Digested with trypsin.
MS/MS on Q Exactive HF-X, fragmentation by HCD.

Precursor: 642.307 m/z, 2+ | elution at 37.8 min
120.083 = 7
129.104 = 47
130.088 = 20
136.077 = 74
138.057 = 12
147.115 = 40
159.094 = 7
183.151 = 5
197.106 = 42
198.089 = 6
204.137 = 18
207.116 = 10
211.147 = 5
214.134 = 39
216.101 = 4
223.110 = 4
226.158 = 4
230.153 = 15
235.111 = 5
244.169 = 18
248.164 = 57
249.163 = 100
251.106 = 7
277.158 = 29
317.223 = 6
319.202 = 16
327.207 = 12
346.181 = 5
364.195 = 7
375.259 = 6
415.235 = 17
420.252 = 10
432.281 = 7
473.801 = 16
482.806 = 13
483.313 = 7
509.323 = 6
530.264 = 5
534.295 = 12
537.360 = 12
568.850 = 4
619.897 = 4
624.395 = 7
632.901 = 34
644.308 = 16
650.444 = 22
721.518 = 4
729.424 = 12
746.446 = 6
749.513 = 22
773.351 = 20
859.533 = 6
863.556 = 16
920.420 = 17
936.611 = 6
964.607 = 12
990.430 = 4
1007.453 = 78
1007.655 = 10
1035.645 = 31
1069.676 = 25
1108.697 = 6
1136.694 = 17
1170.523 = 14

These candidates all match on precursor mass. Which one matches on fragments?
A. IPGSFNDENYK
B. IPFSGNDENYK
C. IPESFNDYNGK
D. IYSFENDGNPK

Pick D, IYSFENDGNPK.

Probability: 99%
Ions assigned:
ion	m/z
immonium F	120.083
y1-H2O	129.104
y1-NH3	130.088
immonium Y	136.077
y1	147.115
int SF-CO	207.116
int YS-CO	223.110
y2-H2O	226.158
int SF	235.111
y2	244.169
a2	249.163
int YS	251.106
b2	277.158
b3-H2O	346.181
b3	364.195
y4	415.235
y5	530.264
y6	644.308
y7	773.351
y8	920.420
y9-NH3	990.430
y9	1007.453
y10	1170.523
Likely interfering peptide: GRPIIIVNTATK, 2+, precursor 641.90. Ions: b2 214.134, y2 248.164, y3 319.202, y4 420.252, y5 534.295, b5 537.360, b6 650.444, y7 746.446, b7 749.513, y8 859.533, b8 863.556, b9 964.607, b10 1035.645, y10 1069.676, b11 1136.694